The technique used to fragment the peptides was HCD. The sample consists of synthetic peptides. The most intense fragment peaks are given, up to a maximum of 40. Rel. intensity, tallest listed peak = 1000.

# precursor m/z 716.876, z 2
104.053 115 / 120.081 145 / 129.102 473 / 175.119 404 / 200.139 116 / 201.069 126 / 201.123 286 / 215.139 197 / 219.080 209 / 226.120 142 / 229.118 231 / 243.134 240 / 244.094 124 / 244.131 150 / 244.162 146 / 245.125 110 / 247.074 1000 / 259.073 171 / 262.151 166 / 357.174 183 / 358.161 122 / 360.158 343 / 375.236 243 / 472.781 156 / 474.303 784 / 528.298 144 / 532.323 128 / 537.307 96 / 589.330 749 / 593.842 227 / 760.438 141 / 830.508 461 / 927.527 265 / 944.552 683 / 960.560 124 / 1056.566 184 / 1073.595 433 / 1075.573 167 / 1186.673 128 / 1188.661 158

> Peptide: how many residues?
12 residues long.

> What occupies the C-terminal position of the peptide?
Arginine, written R.

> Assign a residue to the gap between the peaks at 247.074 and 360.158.
Subtraction gives 113.084, which matches the residue mass of leucine or isoleucine (L/I) (113.084).

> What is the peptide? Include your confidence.
MDLENLKDVLSR (99%)

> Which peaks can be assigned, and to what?
- 104.053: imm(M)
- 175.119: y1
- 201.123: LS internal
- 215.139: LE-CO internal
- 219.080: a2
- 229.118: DL internal
- 243.134: LE internal
- 244.094: EN internal
- 244.131: KD internal
- 245.125: y2-NH3
- 247.074: b2
- 262.151: y2
- 357.174: LEN internal
- 358.161: DLE internal
- 360.158: b3
- 375.236: y3
- 472.781: y8²⁺
- 474.303: y4
- 528.298: y9-H2O²⁺
- 589.330: y5
- 593.842: y10²⁺
- 830.508: y7
- 927.527: y8-NH3
- 944.552: y8
- 1056.566: y9-NH3
- 1073.595: y9
- 1186.673: y10

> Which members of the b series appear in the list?
b2 and b3.

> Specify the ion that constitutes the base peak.
That peak, m/z 247.074, is b2: the first 2 residues (MD), charge 1+.

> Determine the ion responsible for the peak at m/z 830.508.
Ion y7 is the peak at m/z 830.508: the last 7 residues (LKDVLSR), charge 1+.

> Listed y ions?
y1, y2, y3, y4, y5, y7, y8, y9 and y10.